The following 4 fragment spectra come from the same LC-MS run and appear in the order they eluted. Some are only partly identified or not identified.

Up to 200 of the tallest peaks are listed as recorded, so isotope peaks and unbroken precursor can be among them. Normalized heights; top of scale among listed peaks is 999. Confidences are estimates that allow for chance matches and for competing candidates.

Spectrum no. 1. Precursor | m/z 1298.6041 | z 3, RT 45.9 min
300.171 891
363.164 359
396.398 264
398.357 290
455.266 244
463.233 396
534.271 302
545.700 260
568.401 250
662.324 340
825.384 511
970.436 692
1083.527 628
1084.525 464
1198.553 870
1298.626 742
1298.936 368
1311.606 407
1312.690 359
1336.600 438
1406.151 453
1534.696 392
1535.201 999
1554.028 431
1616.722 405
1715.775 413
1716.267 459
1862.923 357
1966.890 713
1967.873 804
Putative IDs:
* IWYAQYPYHWSESSKPSYGNHIDIWQYSSSGR selected as M+1 (85%)
Elemental formula: C181H242N46O52
Calculated mass: 3891.7706 Da
Neutral mass: 3892.790 Da (M+1 peak)
Residues the ladder does not order: I1-W2, P7-K15, P16-I22, W25-R32
Fragment ions: 300.171 -> b2, 363.164 -> internal YAQ, 463.233 -> b3, 534.271 -> b4, 662.324 -> b5, 825.384 -> b6, 970.436 -> y8, 1083.527 -> y9, 1084.525 -> y9 M+1, 1198.553 -> y10, 1534.696 -> y26++, 1535.201 -> y26++ M+1, 1715.775 -> y29++, 1716.267 -> y29++ M+1, 1966.890 -> y17

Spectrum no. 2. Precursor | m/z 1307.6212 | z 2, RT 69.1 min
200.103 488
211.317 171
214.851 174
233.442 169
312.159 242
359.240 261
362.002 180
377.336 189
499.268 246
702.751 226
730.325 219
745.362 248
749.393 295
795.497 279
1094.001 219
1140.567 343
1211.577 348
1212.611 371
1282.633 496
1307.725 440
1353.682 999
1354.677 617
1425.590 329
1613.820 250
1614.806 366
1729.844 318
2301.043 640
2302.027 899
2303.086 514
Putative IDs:
* GAALPASDSDDFIAAADYIGAFDAIR selected as M+1 (90%)
Elemental formula: C116H173N29O40
Calculated mass: 2612.2395 Da
Neutral mass: 2613.228 Da (M+1 peak)
Residues the ladder does not order: G1-A3, P5-D11, F12-I13, D17-I19, G20-D23, A24-R26
Fragment ions: 200.103 -> b3, 359.240 -> y3, 749.393 -> y7, 1094.001 -> y21-NH3++, 1140.567 -> y10, 1282.633 -> y12, 1353.682 -> y13, 1354.677 -> y13 M+1, 1613.820 -> y15, 2301.043 -> y22

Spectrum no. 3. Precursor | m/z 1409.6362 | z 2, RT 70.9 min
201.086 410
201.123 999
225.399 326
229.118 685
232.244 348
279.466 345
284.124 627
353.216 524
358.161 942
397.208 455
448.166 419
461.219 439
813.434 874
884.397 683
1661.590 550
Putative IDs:
* DIEVPADIAESAEEAMDGC[+57.0215]PVGVIEEA selected as M+2 (60%)
Neutral mass: 2817.258 Da (M+2 peak)
Fragment ions: 201.086 -> y2-H2O, 201.123 -> a2, 229.118 -> b2, 284.124 -> internal PAD, 353.216 -> internal PVGV, 358.161 -> b3, 397.208 -> internal EVPA, 461.219 -> y4, 813.434 -> y8

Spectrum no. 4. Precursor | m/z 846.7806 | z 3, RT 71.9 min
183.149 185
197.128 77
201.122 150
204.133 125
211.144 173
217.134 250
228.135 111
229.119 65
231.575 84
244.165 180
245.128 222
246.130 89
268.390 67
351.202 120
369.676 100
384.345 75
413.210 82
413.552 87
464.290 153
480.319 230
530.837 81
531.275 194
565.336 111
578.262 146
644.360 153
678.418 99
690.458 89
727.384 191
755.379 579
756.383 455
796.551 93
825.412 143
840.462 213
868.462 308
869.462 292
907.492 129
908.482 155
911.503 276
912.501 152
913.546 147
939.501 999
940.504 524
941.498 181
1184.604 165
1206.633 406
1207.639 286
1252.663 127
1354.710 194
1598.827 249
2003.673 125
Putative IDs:
* AGRDNLGAIAPFFGELNDLTLFGK selected as M+2 (90%)
Elemental formula: C116H178N30O34
Calculated mass: 2535.3122 Da
Neutral mass: 2537.320 Da (M+2 peak)
Residues the ladder does not order: A1-A8, P11-F13, G14-L16, N17-D18, G23-K24
Fragment ions: 204.133 -> y2, 351.202 -> y3, 369.676 -> b8-NH3++, 464.290 -> y4, 565.336 -> y5, 578.262 -> internal PFFGE, 678.418 -> y6, 727.384 -> a8, 755.379 -> b8, 756.383 -> b8 M+1, 868.462 -> b9, 869.462 -> b9 M+1, 907.492 -> y8, 911.503 -> a10, 912.501 -> a10 M+1, 939.501 -> b10, 940.504 -> b10 M+1, 1206.633 -> y11, 1207.639 -> y11 M+1

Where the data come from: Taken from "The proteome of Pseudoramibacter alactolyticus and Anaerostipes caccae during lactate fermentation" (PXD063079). Organisms in this study: Anaerostipes caccae and Pseudoramibacter alactolyticus. Recorded for this sample: material: cells; time: mid-exponential phase. Digestion: trypsin. Spectra were acquired by HCD fragmentation; the instrument was Q Exactive.